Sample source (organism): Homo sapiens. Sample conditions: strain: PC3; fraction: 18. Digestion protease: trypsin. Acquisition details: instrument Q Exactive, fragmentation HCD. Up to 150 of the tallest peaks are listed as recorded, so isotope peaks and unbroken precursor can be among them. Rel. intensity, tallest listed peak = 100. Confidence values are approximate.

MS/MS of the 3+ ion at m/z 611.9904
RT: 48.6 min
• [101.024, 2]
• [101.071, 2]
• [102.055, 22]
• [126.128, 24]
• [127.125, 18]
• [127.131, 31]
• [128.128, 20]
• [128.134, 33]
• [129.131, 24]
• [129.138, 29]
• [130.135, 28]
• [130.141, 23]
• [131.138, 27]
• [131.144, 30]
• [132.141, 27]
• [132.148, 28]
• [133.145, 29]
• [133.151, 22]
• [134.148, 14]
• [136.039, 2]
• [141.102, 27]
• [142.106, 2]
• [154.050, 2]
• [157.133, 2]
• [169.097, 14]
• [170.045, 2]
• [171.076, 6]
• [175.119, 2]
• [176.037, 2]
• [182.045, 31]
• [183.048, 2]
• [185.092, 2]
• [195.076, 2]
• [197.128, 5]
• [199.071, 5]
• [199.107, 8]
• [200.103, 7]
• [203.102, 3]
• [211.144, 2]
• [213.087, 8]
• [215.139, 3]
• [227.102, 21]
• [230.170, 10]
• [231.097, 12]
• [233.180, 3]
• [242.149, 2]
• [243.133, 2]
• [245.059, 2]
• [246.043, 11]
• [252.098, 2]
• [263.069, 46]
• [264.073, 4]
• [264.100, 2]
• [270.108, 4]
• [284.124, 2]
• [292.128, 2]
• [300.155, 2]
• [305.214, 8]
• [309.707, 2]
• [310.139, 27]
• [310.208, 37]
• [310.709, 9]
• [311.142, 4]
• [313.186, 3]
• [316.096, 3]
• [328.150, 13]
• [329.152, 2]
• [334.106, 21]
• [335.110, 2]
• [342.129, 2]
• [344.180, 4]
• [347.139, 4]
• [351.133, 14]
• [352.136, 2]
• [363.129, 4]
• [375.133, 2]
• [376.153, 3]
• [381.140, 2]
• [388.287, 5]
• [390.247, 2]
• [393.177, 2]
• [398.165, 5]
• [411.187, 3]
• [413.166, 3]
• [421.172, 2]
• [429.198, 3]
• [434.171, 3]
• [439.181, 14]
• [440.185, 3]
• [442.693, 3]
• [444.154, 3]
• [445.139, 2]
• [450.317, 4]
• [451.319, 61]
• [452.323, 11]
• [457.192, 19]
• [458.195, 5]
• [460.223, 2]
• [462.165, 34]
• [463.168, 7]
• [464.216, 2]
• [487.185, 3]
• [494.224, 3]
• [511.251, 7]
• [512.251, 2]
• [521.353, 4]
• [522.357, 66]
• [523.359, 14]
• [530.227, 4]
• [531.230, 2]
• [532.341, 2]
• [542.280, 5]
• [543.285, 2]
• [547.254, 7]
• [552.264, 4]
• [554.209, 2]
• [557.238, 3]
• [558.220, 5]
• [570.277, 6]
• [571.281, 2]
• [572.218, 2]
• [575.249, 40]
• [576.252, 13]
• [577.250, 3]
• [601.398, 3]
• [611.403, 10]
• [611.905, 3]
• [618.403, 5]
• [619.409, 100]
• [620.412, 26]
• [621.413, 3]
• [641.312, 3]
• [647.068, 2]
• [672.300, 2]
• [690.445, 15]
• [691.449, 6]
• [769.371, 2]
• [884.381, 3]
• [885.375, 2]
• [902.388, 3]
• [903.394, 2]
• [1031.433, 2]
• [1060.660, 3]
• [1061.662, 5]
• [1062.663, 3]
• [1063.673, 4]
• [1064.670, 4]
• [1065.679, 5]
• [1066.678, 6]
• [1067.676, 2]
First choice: DM(ox)AQLPETEIAPAK(tmtpro), 99%
Chemical formula: C73[13C]7H133N17[15N]2O27S
Theoretical neutral mass: 1832.9515 Da
Precursor mass error: -1.1 ppm
Cleavages seen: 11 of 13
Protein's organism: Homo sapiens
Measured neutral mass: 1832.949 Da
Stretches of unproven order: D1-M2, E7-T8
Ions assigned: y1+ 451.32, y2+ 522.36, y3+ 619.41, y3++ 310.21, y4+ 690.45, b2+ 263.07, b3+ 334.11, b4+ 462.17, b5+ 575.25, b6+ 672.30, b8+ 902.39, b9+ 1031.43, y3-H2O+ 601.40, b2-CH4SO+ 199.07, b2-H2O+ 245.06, b3-CH4SO+ 270.11, b3-H2O+ 316.10, b4-CH4SO+ 398.17, b4-H2O+ 444.15, b4-NH3+ 445.14, b5-CH4SO+ 511.25, b5-H2O+ 557.24, b5-NH3+ 558.22, b8-H2O+ 884.38, a4+ 434.17, a5+ 547.25, internal AP-CO 141.10, internal AP 169.10, internal PE-CO 199.11, internal AQ 200.10, internal ET-CO 203.10, internal LP 211.14, internal ET-H2O 213.09, internal EI-CO 215.14, internal PE 227.10, internal ET 231.10, internal QL 242.15, internal EI 243.13, internal PET-H2O 310.14, internal AQL 313.19, internal PET 328.15, internal TEI 344.18, internal M(ox)AQ 347.14, internal PETE 457.19, internal M(ox)AQL 460.22, internal PETEI 570.28, internal PETEIA 641.31, Imm-Q 101.07, Imm-E 102.06, tag ion 305.21, reporter ion 126.13, reporter ion 127.13, reporter ion 127.13, reporter ion 128.13, reporter ion 128.13, reporter ion 129.13, reporter ion 129.14, reporter ion 130.14, reporter ion 130.14, reporter ion 131.14, reporter ion 131.14, reporter ion 132.14, reporter ion 132.15, reporter ion 133.15, reporter ion 133.15, reporter ion 134.15, internal AP-CO isotope 142.11, b2+ isotope 264.07, y3++ isotope 310.71, internal PET-H2O isotope 311.14, internal PET isotope 329.15, b3+ isotope 335.11, y1+ isotope 452.32, internal PETE isotope 458.20, b4+ isotope 463.17, b5-CH4SO+ isotope 512.25, y2+ isotope 523.36, internal PETEI isotope 571.28, b5+ isotope 576.25, b5+ 2nd isotope 577.25, y3+ isotope 620.41, y3+ 2nd isotope 621.41, y4+ isotope 691.45, b8+ isotope 903.39